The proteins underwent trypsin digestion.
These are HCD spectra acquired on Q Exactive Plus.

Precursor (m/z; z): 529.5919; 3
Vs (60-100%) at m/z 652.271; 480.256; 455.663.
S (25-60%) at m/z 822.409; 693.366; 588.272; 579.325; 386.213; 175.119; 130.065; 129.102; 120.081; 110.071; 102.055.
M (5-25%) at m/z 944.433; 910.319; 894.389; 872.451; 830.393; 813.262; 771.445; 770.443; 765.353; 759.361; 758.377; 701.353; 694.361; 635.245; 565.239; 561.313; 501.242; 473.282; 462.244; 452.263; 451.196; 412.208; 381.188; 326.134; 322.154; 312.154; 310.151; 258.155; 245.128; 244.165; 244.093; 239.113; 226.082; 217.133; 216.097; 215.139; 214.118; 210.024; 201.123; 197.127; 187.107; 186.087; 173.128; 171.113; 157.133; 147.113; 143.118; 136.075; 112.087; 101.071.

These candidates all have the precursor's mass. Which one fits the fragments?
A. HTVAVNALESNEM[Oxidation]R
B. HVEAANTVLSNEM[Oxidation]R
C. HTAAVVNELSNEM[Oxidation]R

HTAAVVNELSNEM[Oxidation]R, option C.

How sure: confident
Peaks accounted for: 102.055 -> immonium E, 110.071 -> immonium H, 112.087 -> immonium R-NH3, 175.119 -> y1, 239.113 -> b2, 258.155 -> y2-CH4SO, 310.151 -> b3, 322.154 -> y2, 381.188 -> b4, 451.196 -> y3, 452.263 -> a5, 462.244 -> b5-H2O, 480.256 -> b5, 501.242 -> y4-CH4SO, 561.313 -> b6-H2O, 565.239 -> y4, 579.325 -> b6, 588.272 -> y5-CH4SO, 635.245 -> y5-NH3, 652.271 -> y5, 693.366 -> b7, 701.353 -> y6-CH4SO, 765.353 -> y6, 822.409 -> b8, 830.393 -> y7-CH4SO, 894.389 -> y7